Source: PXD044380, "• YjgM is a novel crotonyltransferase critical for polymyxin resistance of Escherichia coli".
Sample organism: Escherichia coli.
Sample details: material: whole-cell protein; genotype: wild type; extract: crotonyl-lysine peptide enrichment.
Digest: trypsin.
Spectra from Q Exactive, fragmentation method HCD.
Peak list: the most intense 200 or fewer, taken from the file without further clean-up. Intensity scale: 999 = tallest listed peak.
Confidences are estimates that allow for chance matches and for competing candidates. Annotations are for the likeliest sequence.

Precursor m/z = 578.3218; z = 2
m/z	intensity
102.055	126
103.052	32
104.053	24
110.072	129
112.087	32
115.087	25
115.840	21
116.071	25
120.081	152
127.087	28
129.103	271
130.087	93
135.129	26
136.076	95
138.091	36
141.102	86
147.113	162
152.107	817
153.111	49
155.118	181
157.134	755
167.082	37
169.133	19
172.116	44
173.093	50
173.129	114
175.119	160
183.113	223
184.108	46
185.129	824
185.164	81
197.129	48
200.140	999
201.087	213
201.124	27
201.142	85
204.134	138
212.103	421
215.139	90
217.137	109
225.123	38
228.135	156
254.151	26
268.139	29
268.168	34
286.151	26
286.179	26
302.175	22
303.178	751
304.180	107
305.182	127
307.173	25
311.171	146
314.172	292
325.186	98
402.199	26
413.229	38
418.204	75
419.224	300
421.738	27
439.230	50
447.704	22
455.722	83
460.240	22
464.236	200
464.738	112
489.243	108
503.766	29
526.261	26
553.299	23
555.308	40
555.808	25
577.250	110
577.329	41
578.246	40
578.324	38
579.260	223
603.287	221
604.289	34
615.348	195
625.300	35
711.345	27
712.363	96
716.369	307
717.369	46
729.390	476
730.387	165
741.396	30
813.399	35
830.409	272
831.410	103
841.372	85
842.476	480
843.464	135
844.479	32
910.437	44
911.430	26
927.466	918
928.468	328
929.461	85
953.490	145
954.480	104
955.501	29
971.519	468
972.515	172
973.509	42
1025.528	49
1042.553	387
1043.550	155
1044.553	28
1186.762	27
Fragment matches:
* 147.113 = y1 +K
* 204.134 = y2 +G
* 305.182 = y3 +T
* 419.224 = y4 +N
* 615.348 = y5 +K[Crotonyl]
* 729.390 = y6 +N
* 842.476 = y7 +L
* 421.738 = y7++
* 971.519 = y8 +E
* 1042.553 = y9 +A
* 185.129 = b2 +IA
* 314.172 = b3 +E
* 129.103 = y1-H2O
* 130.087 = y1-NH3
* 402.199 = y4-NH3
* 712.363 = y6-NH3
* 413.229 = y7-NH3++
* 1025.528 = y9-NH3
* 157.134 = a2
* 286.179 = a3
* 578.324 = parent++
* 526.261 = int(NK[Crotonyl]NT)
* 553.299 = int(ELNK[Crotonyl])
* 102.055 = imm. E
* 730.387 = y6 iso1
* 972.515 = y8 iso1
* 1043.550 = y9 iso1
* 1044.553 = y9 iso2
Ranking:
  IAELNK[Crotonyl]NTGK, 99%
Precursor error: -0.4 ppm
Intensity explained: 37%
Protein match: Protein GnsA (gnsA, P0AC92)
Position in protein: 22-31
Organism: Escherichia coli